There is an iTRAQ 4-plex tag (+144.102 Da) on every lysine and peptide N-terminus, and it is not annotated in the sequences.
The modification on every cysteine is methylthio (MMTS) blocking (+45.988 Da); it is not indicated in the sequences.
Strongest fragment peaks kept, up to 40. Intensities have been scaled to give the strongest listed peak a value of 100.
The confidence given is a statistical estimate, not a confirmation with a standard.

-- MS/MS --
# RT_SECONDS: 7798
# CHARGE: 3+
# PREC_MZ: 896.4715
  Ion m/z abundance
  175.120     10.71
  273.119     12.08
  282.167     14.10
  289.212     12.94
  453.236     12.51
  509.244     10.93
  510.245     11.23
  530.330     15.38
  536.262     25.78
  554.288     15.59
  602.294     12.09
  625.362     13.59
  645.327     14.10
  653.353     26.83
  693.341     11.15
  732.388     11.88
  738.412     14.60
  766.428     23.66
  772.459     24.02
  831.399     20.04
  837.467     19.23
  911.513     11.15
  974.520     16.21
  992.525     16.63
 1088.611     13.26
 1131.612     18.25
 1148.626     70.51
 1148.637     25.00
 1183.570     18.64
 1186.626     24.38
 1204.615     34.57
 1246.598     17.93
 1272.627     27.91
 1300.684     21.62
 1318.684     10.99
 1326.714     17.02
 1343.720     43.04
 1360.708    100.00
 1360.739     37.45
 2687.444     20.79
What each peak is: y1 = 175.120, y4 = 530.330, y6 = 772.459, y9 = 1148.637, y11 = 1360.708, b1 = 282.167, b3 = 453.236, b4 = 554.288, b5 = 653.353, b6 = 766.428, b7 = 837.467, y7-NH3 = 911.513, y9-NH3 = 1131.612, y11-NH3 = 1343.720, b4-H2O = 536.262, internal-GNT = 273.119
Possible peptides:
1. HGNTVIAFVEDPDGYRIELIER: 99%
Mass error: +3.3 ppm
Protein match: lactoylglutathione lyase (gloA, A0A2W1KTP5)
Residues: 105-126
Protein's organism: Acidithiobacillus ferrooxidans
Precursor neutral mass: 2686.393 Da

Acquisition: Origin (species): Acidithiobacillus ferrooxidans ATCC 53993. Cells washed, sonicated; proteins precipitated, reduced (TCEP), alkylated (MMTS), trypsin-digested, iTRAQ 4-plex labelled (114 control, 115 adapted 100 mM CdSO4, 116 75 mM CdSO4 shock), pooled; nanoLC C18 250 min gradient, TripleTOF 5600 IDA. Sample conditions: strain: ATCC 53993; material: cells; itraq mix: control (114), adapted to 100 mM CdSO4 (115), 60 min shock in 75 mM CdSO4 (116). Proteins were proteolysed with trypsin. Which instrument? TripleTOF 5600.